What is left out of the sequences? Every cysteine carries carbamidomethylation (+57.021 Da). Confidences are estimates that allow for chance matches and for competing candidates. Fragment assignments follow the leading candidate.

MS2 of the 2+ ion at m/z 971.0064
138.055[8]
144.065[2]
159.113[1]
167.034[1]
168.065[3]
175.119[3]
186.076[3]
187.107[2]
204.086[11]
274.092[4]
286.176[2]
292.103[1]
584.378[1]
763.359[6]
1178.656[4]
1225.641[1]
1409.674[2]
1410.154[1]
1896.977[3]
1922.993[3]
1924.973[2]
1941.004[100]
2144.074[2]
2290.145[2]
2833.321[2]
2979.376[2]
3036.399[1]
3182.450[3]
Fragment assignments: a(2)+ at 159.11; y(1)+ at 175.12; b(2)+ at 187.11; b(3)+ at 286.18; b(8)+ at 763.36; y(11)+ at 1178.66; precursor+ at 1941.00
Call: SVVAPATDGGLNLTSTFLR plus a sodium ion in place of a proton (+21.982 Da), site not determined (40%)
Precursor neutral mass: 1939.998 Da

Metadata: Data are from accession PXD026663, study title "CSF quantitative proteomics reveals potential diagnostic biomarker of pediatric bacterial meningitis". Organism: Homo sapiens. The digesting enzyme was trypsin. Instrument for these spectra: Q Exactive. Where isotope peaks gave a fragment's charge, it was converted to its singly charged m/z.